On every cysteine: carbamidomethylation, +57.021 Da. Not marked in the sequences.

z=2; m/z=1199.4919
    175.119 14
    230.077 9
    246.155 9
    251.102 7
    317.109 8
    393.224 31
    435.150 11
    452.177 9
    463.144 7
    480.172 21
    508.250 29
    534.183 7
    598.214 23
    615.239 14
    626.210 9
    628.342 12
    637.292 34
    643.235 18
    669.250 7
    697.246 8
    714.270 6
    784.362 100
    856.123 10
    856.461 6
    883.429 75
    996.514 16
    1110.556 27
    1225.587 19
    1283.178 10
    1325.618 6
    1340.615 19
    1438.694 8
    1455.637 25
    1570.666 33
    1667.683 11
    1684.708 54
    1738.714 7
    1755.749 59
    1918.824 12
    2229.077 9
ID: YSDNYANDDDDNIVFEDFAR, 99%
Calculated mass: 2396.9669 Da
Explained intensity: 85%
Cleavages seen: 17 of 19
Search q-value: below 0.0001
Protein: Phosrestin-1 (A0A7M7GE38)
Location: 388-407
Organism: Nasonia vitripennis
Observed mass: 2396.969 Da
Order not shown by the fragments: Y1-S2, D3-N4
Marked peaks:
- 175.119: y1
- 230.077: int DN
- 246.155: y2
- 251.102: b2
- 317.109: int SDN
- 393.224: y3
- 452.177: a4
- 463.144: b4-NH3
- 480.172: b4
- 508.250: y4
- 615.239: a5
- 626.210: b5-NH3
- 637.292: y5
- 643.235: b5
- 697.246: b6-NH3
- 714.270: b6
- 784.362: y6
- 883.429: y7
- 996.514: y8
- 1110.556: y9
- 1225.587: y10
- 1340.615: y11
- 1455.637: y12
- 1570.666: y13
- 1667.683: y14-NH3
- 1684.708: y14
- 1738.714: y15-NH3
- 1755.749: y15

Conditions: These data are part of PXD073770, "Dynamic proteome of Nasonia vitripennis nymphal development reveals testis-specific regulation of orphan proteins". Sample organism: Nasonia vitripennis. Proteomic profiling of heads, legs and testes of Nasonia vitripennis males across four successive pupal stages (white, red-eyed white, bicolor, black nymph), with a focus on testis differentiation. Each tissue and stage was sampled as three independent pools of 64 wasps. The peptides result from digestion with trypsin. Instrument | Q Exactive HF.